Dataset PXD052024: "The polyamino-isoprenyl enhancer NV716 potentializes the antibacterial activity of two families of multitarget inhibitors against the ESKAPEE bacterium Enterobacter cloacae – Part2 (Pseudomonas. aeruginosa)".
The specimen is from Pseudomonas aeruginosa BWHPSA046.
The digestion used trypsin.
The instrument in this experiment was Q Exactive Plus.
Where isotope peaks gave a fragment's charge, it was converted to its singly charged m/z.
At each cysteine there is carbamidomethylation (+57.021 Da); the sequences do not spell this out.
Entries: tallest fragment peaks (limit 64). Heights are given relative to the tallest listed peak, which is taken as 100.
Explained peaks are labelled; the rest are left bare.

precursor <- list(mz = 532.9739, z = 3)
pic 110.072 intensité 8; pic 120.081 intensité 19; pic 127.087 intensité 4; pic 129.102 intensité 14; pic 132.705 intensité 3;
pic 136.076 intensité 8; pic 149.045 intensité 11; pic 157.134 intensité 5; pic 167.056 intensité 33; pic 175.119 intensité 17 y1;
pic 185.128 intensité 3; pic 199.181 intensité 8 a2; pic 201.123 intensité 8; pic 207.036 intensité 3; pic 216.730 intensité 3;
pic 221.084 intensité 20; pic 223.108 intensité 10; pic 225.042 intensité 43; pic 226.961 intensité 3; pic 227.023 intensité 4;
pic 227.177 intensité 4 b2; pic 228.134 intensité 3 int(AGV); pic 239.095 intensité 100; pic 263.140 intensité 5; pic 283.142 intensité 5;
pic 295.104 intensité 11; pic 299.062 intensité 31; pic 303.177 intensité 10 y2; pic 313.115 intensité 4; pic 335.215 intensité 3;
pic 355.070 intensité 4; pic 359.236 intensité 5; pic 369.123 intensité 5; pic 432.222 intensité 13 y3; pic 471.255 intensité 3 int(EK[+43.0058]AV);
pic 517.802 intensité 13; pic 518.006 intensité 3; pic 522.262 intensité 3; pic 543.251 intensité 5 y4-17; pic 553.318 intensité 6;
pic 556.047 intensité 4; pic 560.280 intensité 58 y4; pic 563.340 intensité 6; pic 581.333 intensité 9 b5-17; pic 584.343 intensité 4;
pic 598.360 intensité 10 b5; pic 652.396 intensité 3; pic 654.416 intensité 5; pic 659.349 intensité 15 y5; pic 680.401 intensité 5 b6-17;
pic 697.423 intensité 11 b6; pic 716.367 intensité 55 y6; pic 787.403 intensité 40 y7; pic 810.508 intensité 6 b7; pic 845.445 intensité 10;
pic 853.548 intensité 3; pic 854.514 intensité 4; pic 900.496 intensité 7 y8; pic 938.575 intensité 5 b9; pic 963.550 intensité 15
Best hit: LLEK[+43.0058]AVLAGVQEQR
Probability: 85%
Not ruled out: none
PTMs: carbamylation on K4 | Chemical formula: C69H121N21O22 | Precursor mass error: +0.2 ppm | Explained intensity: 38% | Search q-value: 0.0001 | Order taken from the database: E3-A5